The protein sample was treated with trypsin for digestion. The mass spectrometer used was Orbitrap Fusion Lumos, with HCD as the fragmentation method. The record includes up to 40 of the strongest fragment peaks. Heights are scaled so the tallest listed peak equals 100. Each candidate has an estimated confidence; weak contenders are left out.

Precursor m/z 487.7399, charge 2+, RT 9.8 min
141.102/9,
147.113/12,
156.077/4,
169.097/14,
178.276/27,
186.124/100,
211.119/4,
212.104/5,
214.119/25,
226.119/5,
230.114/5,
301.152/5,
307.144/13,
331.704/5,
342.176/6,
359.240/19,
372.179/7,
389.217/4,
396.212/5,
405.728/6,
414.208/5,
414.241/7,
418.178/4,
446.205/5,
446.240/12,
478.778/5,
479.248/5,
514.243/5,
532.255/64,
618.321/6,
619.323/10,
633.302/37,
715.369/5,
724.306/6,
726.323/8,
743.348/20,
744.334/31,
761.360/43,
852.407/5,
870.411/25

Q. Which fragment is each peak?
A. a2 = 186.124; y4 = 532.255; y6 = 761.360; y5 = 633.302; y6-NH3 = 744.334; b2 = 214.119; y6-H2O = 743.348; y2 = 307.144; y1 = 147.113; y6-H2O++ = 372.179; b3 = 342.176; QT-H2O internal = 212.104; QT internal = 230.114; y4-H2O = 514.243; PQ internal = 226.119; y3-NH3 = 418.178

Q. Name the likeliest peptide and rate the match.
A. NVQTPQC(+57.02)K
Certainty: 99%

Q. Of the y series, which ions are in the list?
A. y1, y2, y4, y5 and y6.

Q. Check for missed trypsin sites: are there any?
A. None were missed.